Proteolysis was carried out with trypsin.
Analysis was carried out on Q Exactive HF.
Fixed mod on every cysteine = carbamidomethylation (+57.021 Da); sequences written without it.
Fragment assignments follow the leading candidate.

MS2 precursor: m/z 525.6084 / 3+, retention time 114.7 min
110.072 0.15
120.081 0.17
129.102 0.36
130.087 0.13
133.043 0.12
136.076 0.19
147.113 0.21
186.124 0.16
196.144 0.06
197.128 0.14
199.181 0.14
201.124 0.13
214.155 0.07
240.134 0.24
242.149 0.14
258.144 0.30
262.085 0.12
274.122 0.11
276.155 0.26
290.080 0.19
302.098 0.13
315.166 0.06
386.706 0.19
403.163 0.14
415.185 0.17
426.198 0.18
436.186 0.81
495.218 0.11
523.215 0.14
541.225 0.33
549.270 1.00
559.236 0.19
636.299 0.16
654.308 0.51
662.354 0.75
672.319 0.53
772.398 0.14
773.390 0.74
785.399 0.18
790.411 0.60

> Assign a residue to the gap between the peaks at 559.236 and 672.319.
The separation is 113.083, consistent with leucine or isoleucine (L/I) at residue mass 113.084.

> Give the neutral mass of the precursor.
The neutral mass is 1573.803 Da, from (m/z − 1.00728) × 3.

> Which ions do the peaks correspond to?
[(549.270, "y4+"), (436.186, "y3+"), (662.354, "y5+"), (773.390, "y6-NH3+"), (790.411, "y6+"), (672.319, "b6+"), (654.308, "b6-H2O+"), (129.102, "y1-H2O+"), (541.225, "b5-H2O+"), (258.144, "b2+"), (276.155, "y2+"), (240.134, "b2-H2O+"), (147.113, "y1+"), (559.236, "b5+"), (386.706, "y6-H2O++"), (290.080, "int. CE"), (785.399, "b7+"), (426.198, "b4-H2O+"), (415.185, "int. GEDL"), (186.124, "int. KG"), (772.398, "y6-H2O+"), (242.149, "int. IQ"), (403.163, "int. LCE"), (130.087, "y1-NH3+"), (302.098, "int. GED"), (133.043, "C(cam) immonium"), (262.085, "int. CE-CO"), (274.122, "int. LC"), (214.155, "int. IQ-CO"), (315.166, "b3+")]

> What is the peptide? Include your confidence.
EKGEDLIQILCEK (very high)

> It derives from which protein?
Hematopoietic progenitor cell antigen CD34 (Cd34, Q64314), residues 202 to 214.

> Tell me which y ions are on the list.
y1, y2, y3, y4, y5 and y6.